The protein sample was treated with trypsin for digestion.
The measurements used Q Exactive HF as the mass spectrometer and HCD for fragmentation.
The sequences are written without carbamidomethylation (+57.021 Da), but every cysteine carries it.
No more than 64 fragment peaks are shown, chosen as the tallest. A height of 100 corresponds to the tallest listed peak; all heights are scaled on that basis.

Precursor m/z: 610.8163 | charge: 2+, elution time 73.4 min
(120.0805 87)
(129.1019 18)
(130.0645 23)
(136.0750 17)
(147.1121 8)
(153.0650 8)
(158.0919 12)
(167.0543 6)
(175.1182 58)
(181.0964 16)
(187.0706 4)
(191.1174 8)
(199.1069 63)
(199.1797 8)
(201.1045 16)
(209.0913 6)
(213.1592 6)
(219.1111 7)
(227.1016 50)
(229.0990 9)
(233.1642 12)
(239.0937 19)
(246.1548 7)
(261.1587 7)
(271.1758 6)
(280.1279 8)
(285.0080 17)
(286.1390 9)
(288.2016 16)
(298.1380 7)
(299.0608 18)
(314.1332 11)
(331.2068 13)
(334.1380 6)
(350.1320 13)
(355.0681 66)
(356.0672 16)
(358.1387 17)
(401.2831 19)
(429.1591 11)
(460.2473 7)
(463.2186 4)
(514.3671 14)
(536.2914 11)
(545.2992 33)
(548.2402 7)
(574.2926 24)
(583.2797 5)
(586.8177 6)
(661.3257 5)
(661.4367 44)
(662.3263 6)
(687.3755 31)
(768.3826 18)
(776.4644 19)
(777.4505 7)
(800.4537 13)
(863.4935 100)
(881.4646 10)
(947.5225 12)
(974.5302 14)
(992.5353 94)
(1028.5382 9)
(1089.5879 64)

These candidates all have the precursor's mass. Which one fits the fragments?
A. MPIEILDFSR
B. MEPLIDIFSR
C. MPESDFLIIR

Final answer: C, MPESDFLIIR.

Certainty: 99%
Fragment matches: 120.0805 [imm F], 158.0919 [y1-NH3], 175.1182 [y1], 199.1069 [internal-PE-CO], 201.1045 [a2], 209.0913 [internal-PE-H2O], 227.1016 [internal-PE], 229.0990 [b2], 233.1642 [internal-FL-CO], 261.1587 [internal-FL], 271.1758 [y2-NH3], 288.2016 [y2], 314.1332 [internal-PES], 350.1320 [internal-SDF], 358.1387 [b3], 401.2831 [y3], 429.1591 [internal-PESD], 463.2186 [internal-SDFL], 514.3671 [y4], 536.2914 [y9-H2O++], 545.2992 [y9++], 661.4367 [y5], 776.4644 [y6], 863.4935 [y7], 974.5302 [y8-H2O], 992.5353 [y8], 1089.5879 [y9]